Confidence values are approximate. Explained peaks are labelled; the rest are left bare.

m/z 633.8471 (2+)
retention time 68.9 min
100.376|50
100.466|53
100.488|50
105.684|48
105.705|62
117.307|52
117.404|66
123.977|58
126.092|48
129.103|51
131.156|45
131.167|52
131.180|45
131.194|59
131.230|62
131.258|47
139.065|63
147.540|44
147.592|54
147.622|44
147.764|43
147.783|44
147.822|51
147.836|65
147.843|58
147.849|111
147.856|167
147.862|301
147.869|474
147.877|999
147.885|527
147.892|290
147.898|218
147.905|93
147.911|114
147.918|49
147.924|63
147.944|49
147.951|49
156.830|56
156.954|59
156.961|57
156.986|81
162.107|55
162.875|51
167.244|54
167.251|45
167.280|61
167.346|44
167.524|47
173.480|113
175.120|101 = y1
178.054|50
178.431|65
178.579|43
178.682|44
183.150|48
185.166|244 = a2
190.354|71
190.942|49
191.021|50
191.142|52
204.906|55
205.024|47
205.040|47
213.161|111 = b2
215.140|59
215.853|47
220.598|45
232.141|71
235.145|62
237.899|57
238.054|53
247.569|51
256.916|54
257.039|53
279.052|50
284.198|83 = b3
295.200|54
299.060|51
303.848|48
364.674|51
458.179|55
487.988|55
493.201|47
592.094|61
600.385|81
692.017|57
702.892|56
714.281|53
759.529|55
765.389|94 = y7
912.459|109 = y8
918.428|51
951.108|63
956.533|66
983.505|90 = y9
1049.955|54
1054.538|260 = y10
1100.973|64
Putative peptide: LVAAFAEGYGIR 90%
PTMs: none; Precursor error: +2.2 ppm; Backbone bonds with an ion: 5 of 11; Species: Nitratidesulfovibrio vulgaris; Observed mass: 1265.680 Da

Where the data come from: Derived from Nitratidesulfovibrio vulgaris str. Hildenborough. Recorded for this sample: strain: Hildenborough DSM 644; material: whole cell pellet; treatment: no sulfamethoxazole; dose: 0 µM; medium: hydrogen, acetate, sulfate; time: day 31, late stationary phase; extract: tryptic digest of crude extract. Protein digestion was performed with trypsin. Data were collected with HCD fragmentation on Orbitrap Fusion.